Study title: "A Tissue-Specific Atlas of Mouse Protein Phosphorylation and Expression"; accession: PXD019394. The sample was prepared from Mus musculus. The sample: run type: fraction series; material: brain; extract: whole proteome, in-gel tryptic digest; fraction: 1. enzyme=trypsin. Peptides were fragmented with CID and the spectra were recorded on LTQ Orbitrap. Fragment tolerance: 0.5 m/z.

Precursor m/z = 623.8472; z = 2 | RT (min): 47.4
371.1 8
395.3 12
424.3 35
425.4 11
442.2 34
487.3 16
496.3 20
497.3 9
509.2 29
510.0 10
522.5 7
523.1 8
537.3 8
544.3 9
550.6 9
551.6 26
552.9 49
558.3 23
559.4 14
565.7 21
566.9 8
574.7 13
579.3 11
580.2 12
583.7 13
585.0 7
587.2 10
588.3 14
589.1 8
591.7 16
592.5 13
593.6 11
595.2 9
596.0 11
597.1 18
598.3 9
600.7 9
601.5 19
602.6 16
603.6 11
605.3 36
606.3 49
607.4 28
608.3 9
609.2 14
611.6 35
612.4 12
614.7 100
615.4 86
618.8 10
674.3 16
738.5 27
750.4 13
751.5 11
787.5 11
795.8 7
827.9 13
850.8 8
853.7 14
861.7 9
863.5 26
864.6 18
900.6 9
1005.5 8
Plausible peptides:
1. AALQLQLNTM(+15.99)K 99%
Modified residues: oxidation on M10
Elemental formula: C53H95N15O17S
Calculated monoisotopic mass: 1245.6751 Da
Error: +3.8 ppm
Bond coverage: 5 of 10
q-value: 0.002
Protein: Dystonin (Dst, Q91ZU6)
Residues: 4854-4864
Taxon: Mus musculus
Peak assignments:
395.3: y3 +TM(+15.99)K
509.2: y4 +N
750.4: y6 +QL
863.5: y7 +L
552.9: y9++ +LQ
738.5: b7
614.7: parent-H2O++
510.0: y4 iso1
864.6: y7 iso1